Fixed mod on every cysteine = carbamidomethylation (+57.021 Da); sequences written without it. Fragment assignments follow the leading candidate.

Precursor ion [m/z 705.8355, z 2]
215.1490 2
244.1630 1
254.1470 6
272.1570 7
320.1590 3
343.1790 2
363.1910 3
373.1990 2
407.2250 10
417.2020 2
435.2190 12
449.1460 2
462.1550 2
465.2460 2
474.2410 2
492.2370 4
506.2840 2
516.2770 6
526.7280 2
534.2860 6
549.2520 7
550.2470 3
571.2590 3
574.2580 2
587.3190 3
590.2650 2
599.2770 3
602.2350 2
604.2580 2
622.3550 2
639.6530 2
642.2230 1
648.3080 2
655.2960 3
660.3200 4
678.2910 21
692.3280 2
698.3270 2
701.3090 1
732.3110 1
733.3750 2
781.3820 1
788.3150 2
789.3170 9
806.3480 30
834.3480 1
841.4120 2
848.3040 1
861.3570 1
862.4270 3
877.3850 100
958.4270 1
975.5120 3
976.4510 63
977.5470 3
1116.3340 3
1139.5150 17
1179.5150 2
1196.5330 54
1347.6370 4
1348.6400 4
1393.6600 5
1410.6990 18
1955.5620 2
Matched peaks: y_3 363.1910, y_4 492.2370, y_5 549.2520, y_6 678.2910, y_7 806.3480, y_8 877.3850, y_9 976.4510, y_10 1139.5150, y_11 1196.5330, b_3 272.1570, b_4 435.2190, b_5 534.2860, b_7 733.3750, b_8 862.4270, y_7-NH3 789.3170, y_9-H2O 958.4270, y_11-NH3 1179.5150, y_11-NH3^2 590.2650, b_3-H2O 254.1470, b_5-H2O 516.2770, b_6-H2O 587.3190, a_3 244.1630, a_4 407.2250, internal GYV 320.1590
Best match: TLGYVAQEGESEK
Probability: 0.99
Chemical formula: C60H95N15O24 | Precursor mass error: -7.8 ppm | Share of listed intensity explained: 78% | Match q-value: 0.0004 | Precursor neutral mass: 1409.656 Da | Residues whose order the peaks leave open: T1-L2, S11-K13

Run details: Proteins were subjected to digestion with trypsin. Run on timsTOF Pro.